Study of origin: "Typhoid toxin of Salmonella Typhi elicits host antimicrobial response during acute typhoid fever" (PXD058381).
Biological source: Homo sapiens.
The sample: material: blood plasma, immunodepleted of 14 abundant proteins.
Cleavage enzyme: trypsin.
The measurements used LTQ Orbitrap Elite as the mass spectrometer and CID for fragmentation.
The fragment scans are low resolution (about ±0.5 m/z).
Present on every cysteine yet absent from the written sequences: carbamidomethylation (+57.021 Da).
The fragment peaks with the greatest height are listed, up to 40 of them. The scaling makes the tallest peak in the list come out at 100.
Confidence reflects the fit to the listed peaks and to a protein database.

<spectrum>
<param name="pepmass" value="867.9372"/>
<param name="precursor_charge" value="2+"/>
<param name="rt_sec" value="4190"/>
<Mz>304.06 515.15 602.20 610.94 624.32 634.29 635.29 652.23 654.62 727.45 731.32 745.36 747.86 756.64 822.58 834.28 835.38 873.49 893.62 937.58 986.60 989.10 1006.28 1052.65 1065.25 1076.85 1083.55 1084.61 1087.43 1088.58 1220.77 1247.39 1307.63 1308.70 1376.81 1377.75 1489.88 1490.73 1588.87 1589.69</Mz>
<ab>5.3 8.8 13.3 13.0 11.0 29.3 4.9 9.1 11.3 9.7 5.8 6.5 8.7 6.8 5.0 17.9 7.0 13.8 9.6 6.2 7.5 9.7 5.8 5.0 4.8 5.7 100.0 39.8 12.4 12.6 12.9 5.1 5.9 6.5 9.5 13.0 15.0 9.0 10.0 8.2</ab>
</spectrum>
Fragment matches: 873.49 y_7, 986.60 y_8, 1083.55 y_9, 1220.77 y_10, 610.94 y_10²⁺, 1307.63 y_11, 654.62 y_11²⁺, 747.86 y_12²⁺, 515.15 b_5, 652.23 b_6, 1087.43 b_10, 1247.39 b_11, 1376.81 b_12, 1489.88 b_13, 745.36 b_13²⁺, 1588.87 b_14, 634.29 b_6-H2O, 731.32 b_7-H2O, 624.32 a_6 or b_11²⁺, 635.29 b_6-H2O M+1, 1084.61 y_9 M+1, 1490.73 b_13 M+1, 1589.69 b_14 M+1
Ranked matches:
1) [+27.9949]-GVGWSHPLPQCEIVK | 80%